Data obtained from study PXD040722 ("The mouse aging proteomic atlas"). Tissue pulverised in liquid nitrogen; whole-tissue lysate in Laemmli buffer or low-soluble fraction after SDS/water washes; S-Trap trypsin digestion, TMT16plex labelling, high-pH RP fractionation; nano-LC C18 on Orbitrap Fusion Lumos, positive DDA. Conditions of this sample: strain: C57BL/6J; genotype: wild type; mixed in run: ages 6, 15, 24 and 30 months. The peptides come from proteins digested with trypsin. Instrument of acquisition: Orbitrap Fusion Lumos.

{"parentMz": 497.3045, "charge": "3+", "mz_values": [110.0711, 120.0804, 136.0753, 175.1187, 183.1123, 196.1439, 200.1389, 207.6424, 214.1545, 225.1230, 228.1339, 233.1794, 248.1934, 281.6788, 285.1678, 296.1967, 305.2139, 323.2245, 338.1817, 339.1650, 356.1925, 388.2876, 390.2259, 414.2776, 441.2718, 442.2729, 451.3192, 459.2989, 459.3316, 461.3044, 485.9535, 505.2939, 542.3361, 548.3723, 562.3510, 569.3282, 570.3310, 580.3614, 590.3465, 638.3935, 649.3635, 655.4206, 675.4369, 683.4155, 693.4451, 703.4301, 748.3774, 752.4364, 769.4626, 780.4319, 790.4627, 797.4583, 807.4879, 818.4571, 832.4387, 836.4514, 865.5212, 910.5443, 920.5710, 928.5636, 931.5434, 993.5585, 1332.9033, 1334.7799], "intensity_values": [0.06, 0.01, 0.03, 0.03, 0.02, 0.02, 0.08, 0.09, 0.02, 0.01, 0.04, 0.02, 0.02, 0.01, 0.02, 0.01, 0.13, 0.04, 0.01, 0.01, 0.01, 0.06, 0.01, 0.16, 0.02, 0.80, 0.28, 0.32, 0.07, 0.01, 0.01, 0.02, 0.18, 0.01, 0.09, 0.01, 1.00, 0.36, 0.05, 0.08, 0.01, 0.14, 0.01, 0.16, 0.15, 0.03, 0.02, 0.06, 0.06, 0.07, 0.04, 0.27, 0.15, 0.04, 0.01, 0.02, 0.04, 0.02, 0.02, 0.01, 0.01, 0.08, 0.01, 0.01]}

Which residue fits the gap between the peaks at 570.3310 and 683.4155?
The match is leucine or isoleucine (L/I): gap 113.0845, residue mass 113.0841.

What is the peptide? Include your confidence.
[+304.2071]-HQINIEK[+304.2071]
P(correct): 99%

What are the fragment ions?
* 451.3192 = y1 +K[+304.2071]
* 580.3614 = y2 +E
* 693.4451 = y3 +I
* 807.4879 = y4 +N
* 920.5710 = y5 +I
* 442.2729 = b1 +[+304.2071]-H
* 570.3310 = b2 +Q
* 683.4155 = b3 +I
* 797.4583 = b4 +N
* 910.5443 = b5 +I
* 562.3510 = y2-H2O
* 281.6788 = y2-H2O++
* 675.4369 = y3-H2O
* 790.4627 = y4-NH3
* 780.4319 = b4-NH3
* 390.2259 = b4-H2O++
* 414.2776 = a1
* 542.3361 = a2
* 655.4206 = a3
* 769.4626 = a4
* 200.1389 = int(IN-CO)
* 228.1339 = int(IN)
* 356.1925 = int(QIN)
* 110.0711 = imm H
* 305.2139 = tag ion

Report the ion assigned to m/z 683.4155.
m/z 683.4155: b3, the first 3 residues (HQI), charge 1+.